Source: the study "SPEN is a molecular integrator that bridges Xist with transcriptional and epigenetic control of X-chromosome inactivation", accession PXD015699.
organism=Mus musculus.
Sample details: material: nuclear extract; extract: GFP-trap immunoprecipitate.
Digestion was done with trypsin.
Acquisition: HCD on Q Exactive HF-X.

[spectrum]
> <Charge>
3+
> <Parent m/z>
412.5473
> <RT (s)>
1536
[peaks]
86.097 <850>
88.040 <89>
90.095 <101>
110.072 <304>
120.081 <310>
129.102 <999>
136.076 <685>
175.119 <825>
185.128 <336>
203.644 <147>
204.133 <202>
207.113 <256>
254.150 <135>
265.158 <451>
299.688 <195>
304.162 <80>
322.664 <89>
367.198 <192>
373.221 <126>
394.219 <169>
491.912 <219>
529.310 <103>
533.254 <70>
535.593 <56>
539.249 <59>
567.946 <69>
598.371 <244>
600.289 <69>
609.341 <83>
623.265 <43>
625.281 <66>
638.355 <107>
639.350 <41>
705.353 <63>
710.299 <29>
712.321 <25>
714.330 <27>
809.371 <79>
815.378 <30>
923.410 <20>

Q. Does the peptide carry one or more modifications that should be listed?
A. No, nothing to report.

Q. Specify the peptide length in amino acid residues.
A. A total of 11 residues.

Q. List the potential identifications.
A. ALKNPSEEYGK 99%

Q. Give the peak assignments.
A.
* 204.133 = y2
* 367.198 = y3
* 625.281 = y5
* 712.321 = y6
* 809.371 = y7
* 923.410 = y8
* 185.128 = b2
* 129.102 = y1-H2O
* 254.150 = b5-NH3 2+
* 86.097 = imm(L/I)
* 136.076 = imm(Y)

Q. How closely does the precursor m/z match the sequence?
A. The error is +0.6 ppm, given a calculated m/z of 412.5471.

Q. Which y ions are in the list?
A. y2, y3, y5, y6, y7 and y8.

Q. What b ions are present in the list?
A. b2.

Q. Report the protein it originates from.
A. DNA mismatch repair protein Mlh1 (Mlh1, Q9JK91), residues 165 to 175.